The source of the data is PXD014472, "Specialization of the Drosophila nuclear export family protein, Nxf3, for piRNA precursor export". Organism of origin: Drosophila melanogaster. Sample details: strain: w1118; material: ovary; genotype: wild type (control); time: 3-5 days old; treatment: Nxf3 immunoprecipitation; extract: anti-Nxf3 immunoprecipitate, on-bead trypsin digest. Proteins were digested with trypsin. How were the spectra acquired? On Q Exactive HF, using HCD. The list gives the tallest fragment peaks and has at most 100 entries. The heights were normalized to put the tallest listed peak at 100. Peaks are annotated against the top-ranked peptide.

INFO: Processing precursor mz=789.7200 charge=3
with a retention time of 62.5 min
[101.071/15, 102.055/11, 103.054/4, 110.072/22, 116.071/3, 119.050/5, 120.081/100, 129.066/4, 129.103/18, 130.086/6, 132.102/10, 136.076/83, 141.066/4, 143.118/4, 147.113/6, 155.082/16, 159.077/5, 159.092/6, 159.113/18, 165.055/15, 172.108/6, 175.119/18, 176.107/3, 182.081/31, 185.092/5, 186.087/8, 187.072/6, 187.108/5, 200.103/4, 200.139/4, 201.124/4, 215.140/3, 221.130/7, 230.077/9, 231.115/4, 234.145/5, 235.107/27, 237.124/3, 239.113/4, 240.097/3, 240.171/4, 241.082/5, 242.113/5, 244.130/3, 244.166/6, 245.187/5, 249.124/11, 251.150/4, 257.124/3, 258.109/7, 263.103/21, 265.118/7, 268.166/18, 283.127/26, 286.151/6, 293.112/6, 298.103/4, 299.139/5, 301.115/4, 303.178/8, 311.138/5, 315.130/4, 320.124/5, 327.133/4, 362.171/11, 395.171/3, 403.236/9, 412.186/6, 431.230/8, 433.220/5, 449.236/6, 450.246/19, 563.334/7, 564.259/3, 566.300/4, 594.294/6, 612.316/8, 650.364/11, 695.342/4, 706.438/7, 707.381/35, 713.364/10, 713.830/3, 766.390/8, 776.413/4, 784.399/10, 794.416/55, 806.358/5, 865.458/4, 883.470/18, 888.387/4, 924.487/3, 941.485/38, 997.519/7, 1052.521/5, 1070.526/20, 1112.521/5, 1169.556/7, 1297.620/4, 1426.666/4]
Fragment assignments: {"y1": 175.119, "y2": 303.178, "y3": 450.246, "y4": 563.334, "y5": 650.364, "y6": 707.381, "y7": 794.416, "y8": 941.485, "y9": 1070.526, "b2": 263.103, "b3": 362.171, "b5": 612.316, "b6": 713.364, "b7": 784.399, "b8": 883.470, "b9": 997.519, "b11": 1169.556, "b12": 1297.620, "b13": 1426.666, "b13++": 713.830, "y2-NH3": 286.151, "y3-NH3": 433.220, "y7-H2O": 776.413, "y9-H2O": 1052.521, "b7-H2O": 766.390, "b8-H2O": 865.458, "a2": 235.107, "internal-GQ": 186.087, "internal-SI": 201.124, "internal-ND": 230.077, "internal-HT": 239.113, "internal-QE-H2O": 240.097, "internal-LH": 251.150, "internal-QE": 258.109, "internal-DGQ": 301.115, "internal-GQE": 315.130, "imm. Q": 101.071, "imm. E": 102.055, "imm. H": 110.072, "imm. F": 120.081}
Peptide: DFVLHTAVNDGQEFSGSIFQR [99%]
PTMs: none
Molecular formula: C105H155N29O34
Monoisotopic mass: 2366.1291 Da
Precursor error: +3.8 ppm
Bond coverage: 17 of 20
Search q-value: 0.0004
Protein match: Voltage-dependent anion-selective channel (porin, Q94920)
Residues the ladder does not order: D1-F2, L4-H5, D10-G11